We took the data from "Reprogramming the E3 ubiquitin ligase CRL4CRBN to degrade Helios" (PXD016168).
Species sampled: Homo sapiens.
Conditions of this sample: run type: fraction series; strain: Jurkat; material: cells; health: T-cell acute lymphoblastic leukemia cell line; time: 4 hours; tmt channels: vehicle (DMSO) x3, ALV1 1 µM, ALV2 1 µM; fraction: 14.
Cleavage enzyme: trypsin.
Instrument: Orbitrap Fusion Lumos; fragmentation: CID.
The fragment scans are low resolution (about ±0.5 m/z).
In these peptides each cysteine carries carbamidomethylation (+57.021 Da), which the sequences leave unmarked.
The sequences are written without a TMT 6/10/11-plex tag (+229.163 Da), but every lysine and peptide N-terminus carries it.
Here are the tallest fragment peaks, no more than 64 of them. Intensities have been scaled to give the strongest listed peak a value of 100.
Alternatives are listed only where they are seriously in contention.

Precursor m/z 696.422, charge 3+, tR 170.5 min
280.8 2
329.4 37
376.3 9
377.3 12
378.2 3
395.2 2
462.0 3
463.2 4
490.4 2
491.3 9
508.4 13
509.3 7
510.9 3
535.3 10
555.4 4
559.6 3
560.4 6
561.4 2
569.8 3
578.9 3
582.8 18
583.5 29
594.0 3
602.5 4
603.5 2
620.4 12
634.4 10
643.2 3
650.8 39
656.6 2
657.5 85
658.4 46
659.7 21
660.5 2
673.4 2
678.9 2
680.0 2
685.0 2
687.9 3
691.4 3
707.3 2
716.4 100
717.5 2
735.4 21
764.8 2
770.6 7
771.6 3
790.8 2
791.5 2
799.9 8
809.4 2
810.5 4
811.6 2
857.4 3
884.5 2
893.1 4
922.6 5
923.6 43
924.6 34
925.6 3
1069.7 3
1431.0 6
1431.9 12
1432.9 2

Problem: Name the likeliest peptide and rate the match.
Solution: EPVPSALPPSLIPPSK
ID confidence: very high
Alternative assignments: none

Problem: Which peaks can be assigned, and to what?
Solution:
- y1, 376.3
- y3, 560.4
- y3++, 280.8
- y4, 657.5
- y4++, 329.4
- y5, 770.6
- y9++, 582.8
- b3, 555.4
- b6, 810.5
- b7, 923.6
- b8++, 510.9
- b9++, 559.6
- b12, 1431.0
- b12++, 716.4
- b4-H2O, 634.4
- b10-H2O++, 594.0
- b11-H2O++, 650.8
- y3 13C, 561.4
- y4 13C, 658.4
- y5 13C, 771.6
- b6 13C, 811.6